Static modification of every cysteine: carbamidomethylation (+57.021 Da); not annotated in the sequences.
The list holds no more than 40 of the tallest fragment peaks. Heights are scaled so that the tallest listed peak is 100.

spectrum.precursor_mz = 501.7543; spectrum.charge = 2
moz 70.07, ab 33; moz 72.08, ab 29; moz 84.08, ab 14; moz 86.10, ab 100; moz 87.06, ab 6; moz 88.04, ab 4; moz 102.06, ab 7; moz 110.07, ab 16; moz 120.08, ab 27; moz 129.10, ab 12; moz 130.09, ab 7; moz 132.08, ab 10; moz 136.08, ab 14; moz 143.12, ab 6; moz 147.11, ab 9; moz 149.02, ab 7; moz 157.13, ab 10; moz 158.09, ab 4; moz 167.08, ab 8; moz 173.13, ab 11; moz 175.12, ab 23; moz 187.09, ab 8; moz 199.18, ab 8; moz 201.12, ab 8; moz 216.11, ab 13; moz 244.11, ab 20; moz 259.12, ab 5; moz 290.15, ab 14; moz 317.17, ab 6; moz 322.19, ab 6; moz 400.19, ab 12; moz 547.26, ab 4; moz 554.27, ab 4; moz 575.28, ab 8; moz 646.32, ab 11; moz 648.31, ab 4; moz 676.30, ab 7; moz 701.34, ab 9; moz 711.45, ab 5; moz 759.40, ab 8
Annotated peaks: 175.12 y1, 290.15 y2, 575.28 y5, 646.32 y6, 759.40 y7, 244.11 b2, 158.09 y1-NH3, 216.11 a2, 86.10 imm. L/I, 88.04 imm. D
First choice: GWLAGLDDR (confidence 0.99)
Chemical formula: C44H67N13O14; Theoretical neutral mass: 1001.4930 Da; Precursor error: +1.0 ppm; Share of listed intensity explained: 40%; Bonds covered: 5 of 8

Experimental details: The sample derives from Schistosoma mansoni. The sample: material: male posterior third (back end); time: adult, 45 days after mouse infection; sex: male. Digestion protease: trypsin.